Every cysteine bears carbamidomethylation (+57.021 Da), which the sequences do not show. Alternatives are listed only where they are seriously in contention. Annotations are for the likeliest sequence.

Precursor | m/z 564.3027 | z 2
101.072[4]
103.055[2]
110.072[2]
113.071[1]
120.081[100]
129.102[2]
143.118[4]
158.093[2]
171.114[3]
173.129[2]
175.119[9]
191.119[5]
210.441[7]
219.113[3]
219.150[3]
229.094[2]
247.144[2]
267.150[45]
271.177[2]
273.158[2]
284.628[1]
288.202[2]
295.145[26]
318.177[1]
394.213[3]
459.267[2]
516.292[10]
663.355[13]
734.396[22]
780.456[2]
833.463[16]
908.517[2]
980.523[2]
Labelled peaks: 120.081 imm F, 267.150 a2, 295.145 b2, 734.396 y7, 833.463 y8, 663.355 y6, 516.292 y5, 175.119 y1, 191.119 internal AF-CO, 143.118 internal VA-CO, 171.114 internal VA, 219.113 internal AF, 394.213 b3, 219.150 internal FV-CO, 247.144 internal FV, 459.267 y4, 980.523 y9, 288.202 y2, 158.093 y1-NH3, 271.177 y2-NH3, 229.094 internal GGN
Suggested sequence: FFVAFGGNLR
Estimated confidence: firm
Mods: none | Calculated mass: 1126.5924 Da | Explained intensity: 90% | Backbone bonds with an ion: 8 of 9 | Protein: Protein HflC (hflC1, Q0K970) | Protein positions: 101-110 | Order not fixed by the main ion series: G7-N8

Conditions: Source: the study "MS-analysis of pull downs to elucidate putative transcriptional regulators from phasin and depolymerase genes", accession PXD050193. organism=Cupriavidus necator H16. Experimental condition: strain: Re2058/pCB113 (derived from H16); material: promoter pull-down eluate from crude protein extract; medium: mineral salts medium with canola oil and urea; treatment: promoter DNA pull-down. Protease used: trypsin. The instrument used was Q Exactive HF. The peak lists were processed by MaxQuant, which moves fragments of known charge to their 1+ m/z.